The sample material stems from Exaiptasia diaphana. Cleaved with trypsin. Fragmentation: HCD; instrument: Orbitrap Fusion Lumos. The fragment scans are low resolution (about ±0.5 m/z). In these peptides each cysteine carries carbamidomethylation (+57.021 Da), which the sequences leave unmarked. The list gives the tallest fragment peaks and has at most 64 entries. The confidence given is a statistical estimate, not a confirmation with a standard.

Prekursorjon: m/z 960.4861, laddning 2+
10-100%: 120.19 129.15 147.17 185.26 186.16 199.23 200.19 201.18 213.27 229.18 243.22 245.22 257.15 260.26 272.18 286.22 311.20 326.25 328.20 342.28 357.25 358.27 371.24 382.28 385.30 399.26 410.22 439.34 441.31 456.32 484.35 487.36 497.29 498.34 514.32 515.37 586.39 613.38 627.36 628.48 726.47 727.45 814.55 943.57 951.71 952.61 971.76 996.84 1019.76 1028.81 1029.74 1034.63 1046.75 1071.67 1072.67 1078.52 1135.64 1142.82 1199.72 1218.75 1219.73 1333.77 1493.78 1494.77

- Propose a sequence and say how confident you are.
  QGAAVCDFGAESVLNLIR
Confidence: almost certain, 99%

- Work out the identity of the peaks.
  1071.67 y10, 951.71 precursor-H2O^2+, 328.20 b4, 1218.75 y11, 311.20 b4-NH3, 814.55 y7, 497.29 y4-H2O, 1493.78 y13, 1219.73 y11 13C, 943.57 y8, 1072.67 y10 13C, 1494.77 y13 13C, 727.45 y6, 1333.77 y12, 399.26 a5, 257.15 b3, 120.19 imm F, 229.18 a3, 410.22 b5-NH3, 628.48 y5